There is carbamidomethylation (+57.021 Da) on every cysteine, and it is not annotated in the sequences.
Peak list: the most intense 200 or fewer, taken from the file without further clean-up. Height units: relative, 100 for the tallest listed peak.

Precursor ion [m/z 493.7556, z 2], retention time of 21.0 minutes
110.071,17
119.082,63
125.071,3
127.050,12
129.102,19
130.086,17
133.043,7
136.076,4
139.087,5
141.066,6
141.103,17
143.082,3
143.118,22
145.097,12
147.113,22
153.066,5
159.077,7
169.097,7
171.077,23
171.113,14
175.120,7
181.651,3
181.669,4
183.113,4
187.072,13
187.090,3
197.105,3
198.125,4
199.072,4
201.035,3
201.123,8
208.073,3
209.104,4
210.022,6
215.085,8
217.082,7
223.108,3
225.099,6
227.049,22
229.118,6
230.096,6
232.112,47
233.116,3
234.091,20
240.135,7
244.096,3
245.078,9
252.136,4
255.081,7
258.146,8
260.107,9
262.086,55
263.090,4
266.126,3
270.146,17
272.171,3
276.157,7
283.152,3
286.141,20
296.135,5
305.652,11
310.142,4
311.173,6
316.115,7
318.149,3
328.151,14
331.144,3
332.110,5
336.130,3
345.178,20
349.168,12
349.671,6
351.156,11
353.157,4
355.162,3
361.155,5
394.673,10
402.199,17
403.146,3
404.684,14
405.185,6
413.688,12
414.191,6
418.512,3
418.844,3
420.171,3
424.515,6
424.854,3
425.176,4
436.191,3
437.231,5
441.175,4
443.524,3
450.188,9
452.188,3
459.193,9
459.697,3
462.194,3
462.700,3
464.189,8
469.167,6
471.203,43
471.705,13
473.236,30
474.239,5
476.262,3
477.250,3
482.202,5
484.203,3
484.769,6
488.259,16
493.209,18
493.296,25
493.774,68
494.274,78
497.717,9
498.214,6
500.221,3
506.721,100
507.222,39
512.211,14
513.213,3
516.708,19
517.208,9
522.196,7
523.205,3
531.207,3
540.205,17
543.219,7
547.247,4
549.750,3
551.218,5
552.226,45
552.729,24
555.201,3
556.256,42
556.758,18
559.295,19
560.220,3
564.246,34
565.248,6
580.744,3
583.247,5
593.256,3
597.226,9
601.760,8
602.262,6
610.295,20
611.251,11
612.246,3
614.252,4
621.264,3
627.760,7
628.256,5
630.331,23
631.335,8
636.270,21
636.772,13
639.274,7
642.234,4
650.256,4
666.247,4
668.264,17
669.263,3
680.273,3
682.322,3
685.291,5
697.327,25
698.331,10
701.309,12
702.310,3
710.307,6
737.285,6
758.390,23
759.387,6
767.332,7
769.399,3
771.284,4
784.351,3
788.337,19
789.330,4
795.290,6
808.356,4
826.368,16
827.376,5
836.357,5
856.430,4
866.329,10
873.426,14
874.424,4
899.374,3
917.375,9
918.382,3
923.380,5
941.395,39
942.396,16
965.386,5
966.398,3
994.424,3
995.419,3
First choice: LDGAAAGQQR [high, 90%]
Calculated mass: 985.4941 Da; Error: +2.6 ppm; Backbone bonds with an ion: 7 of 9; Protein's organism: Mycobacterium tuberculosis; Stretches of unproven order: G7-Q9
Marked peaks:
175.120	y1
201.123	a2
229.118	b2
258.146	a3
286.141	b3
488.259	y4
559.295	y5
630.331	y6
631.335	y6 M+1
758.390	y8
759.387	y8 M+1
873.426	y9
874.424	y9 M+1

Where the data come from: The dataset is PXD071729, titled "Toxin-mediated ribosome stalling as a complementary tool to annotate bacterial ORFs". The sample analysed here came from Mycobacterium tuberculosis H37Rv. Protease for the digest: trypsin. The data come from Orbitrap Eclipse.